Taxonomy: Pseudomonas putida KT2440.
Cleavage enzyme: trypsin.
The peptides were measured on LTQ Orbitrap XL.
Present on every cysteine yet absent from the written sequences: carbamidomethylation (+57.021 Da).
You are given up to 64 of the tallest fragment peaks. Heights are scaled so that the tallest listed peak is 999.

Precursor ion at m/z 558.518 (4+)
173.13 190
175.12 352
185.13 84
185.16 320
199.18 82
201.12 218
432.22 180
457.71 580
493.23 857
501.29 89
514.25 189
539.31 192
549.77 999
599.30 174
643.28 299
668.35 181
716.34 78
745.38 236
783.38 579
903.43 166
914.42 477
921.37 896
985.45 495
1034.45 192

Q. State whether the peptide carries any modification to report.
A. None.

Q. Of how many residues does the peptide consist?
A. It has 19 residues.

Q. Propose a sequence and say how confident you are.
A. ASHFAEYDLVLAMDEHNLR
Estimated confidence: firm, 99%

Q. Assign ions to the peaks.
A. 549.77 = y9++, 921.37 = b8, 493.23 = y8++, 457.71 = y7++, 783.38 = y6, 985.45 = y8, 914.42 = y7, 175.12 = y1, 643.28 = b6, 1034.45 = b9, 539.31 = y4, 514.25 = b5, 668.35 = y5, 599.30 = y10++, 185.13 = internal LA

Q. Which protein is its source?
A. protein-tyrosine-phosphatase (etp, Q88LM6), residues 75 to 93.